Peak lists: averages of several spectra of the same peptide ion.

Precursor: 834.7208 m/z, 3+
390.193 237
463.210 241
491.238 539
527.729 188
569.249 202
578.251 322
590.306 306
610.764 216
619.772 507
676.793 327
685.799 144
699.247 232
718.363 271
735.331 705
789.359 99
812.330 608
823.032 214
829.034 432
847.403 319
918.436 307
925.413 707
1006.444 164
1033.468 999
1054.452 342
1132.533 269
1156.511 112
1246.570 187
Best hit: HDTESELIETTNVDAEQVTDQK, 0.99
Modified residues: none
Formula: C102H164N28O45
Monoisotopic mass: 2501.1405 Da
Intensity explained: 94%
Order not shown by the fragments: H1-E6, D20-K22
Annotation:
y3: 390.193
b8 2+: 463.210
y4: 491.238
b9 2+: 527.729
b10-H2O 2+: 569.249
b10 2+: 578.251
y5: 590.306
b11-H2O 2+: 619.772
b12-H2O 2+: 676.793
b12 2+: 685.799
b6: 699.247
y6: 718.363
b13 2+: 735.331
y14 2+: 789.359
b7: 812.330
parent-NH3 3+: 829.034
y7: 847.403
y8: 918.436
b8: 925.413
b18 2+: 1006.444
y9: 1033.468
b9: 1054.452
y10: 1132.533
y11: 1246.570

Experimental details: Organism of origin: Zea mays. Tandem mass spectra were obtained by CID.